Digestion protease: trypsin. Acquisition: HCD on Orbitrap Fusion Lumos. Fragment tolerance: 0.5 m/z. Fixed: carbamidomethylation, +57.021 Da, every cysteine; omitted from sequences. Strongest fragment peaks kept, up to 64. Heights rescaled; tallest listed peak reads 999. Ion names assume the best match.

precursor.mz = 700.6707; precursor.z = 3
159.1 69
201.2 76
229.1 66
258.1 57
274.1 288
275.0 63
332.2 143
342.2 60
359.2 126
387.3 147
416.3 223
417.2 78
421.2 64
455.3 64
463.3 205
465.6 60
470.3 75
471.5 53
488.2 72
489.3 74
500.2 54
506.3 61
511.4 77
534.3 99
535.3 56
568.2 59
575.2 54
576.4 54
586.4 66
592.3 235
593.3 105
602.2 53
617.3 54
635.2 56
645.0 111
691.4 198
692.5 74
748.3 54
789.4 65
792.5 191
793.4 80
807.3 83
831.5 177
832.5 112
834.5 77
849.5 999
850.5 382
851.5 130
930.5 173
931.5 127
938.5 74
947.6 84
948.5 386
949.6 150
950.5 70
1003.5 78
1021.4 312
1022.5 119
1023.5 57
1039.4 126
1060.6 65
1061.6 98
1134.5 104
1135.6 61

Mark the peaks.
{"159.1": "b2", "274.1": "b3", "332.2": "y3", "359.2": "a4", "387.3": "b4", "463.3": "y4", "506.3": "a5", "534.3": "b5", "592.3": "y5", "691.4": "y6", "692.5": "y6 M+1", "789.4": "b8-H2O", "792.5": "y7", "793.4": "y7 M+1", "807.3": "b8", "831.5": "y8-H2O", "849.5": "y8", "850.5": "y8 M+1", "930.5": "y9-H2O", "938.5": "b9", "948.5": "y9", "949.6": "y9 M+1", "1021.4": "b10-H2O", "1022.5": "b10-H2O M+1", "1039.4": "b10", "1061.6": "y10", "1134.5": "b11-H2O", "1135.6": "b11-H2O M+1"}

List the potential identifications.
TGDIFSEGMTLVGTVEMGQK
Est. probability: 0.99